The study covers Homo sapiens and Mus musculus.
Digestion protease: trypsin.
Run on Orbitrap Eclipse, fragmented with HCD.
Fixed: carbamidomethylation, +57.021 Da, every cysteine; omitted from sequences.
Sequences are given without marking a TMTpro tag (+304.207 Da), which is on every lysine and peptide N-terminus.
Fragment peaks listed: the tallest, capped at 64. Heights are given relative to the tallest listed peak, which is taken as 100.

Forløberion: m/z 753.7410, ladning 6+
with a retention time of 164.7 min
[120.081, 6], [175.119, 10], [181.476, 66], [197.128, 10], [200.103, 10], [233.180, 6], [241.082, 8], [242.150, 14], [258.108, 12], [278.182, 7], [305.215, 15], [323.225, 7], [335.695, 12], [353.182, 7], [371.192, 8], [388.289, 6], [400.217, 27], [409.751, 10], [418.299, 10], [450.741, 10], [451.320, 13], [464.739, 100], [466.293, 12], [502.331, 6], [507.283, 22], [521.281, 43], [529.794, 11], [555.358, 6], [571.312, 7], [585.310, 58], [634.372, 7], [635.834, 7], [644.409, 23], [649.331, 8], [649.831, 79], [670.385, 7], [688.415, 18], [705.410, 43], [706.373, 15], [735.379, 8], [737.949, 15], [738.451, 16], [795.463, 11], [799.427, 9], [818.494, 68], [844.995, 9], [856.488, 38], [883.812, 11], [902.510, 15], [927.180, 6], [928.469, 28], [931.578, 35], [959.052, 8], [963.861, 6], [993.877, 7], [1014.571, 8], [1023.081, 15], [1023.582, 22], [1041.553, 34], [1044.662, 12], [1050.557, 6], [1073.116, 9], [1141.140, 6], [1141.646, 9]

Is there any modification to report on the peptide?
Modifications to report: none.

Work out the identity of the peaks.
175.12 → y_1
200.10 → internal QA
242.15 → internal IQ
258.11 → internal QE
278.18 → b_2 2+
305.22 → intact tag
335.70 → b_3 2+
353.18 → internal EIQ-H2O
371.19 → internal EIQ
400.22 → b_4 2+
418.30 → b_1
464.74 → b_5 2+
521.28 → b_6 2+
555.36 → b_2
585.31 → b_7 2+
644.41 → y_6
649.83 → b_8 2+
670.39 → b_3
688.42 → y_10 2+
706.37 → b_9 2+
737.95 → y_11 2+
738.45 → y_11 2+ M+1
795.46 → y_12 2+
799.43 → b_4
845.00 → y_13 2+
856.49 → y_8
902.51 → y_14 2+
927.18 → y_22 3+
928.47 → b_5
959.05 → y_15 2+
1014.57 → y_16-NH3 2+
1023.08 → y_16 2+
1023.58 → y_16 2+ M+1
1041.55 → b_6
1141.14 → y_18 2+
1141.65 → y_18 2+ M+1

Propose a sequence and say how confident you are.
LHDEEIQELQAQIQEQHVQIDVDVSKPDLTAALR (0.99)
Likely interfering peptide: TDLALILSAGDN (2+, m/z 753.92): b_3 634.37, b_4 705.41, b_5 818.49, b_6 931.58, b_7 1044.66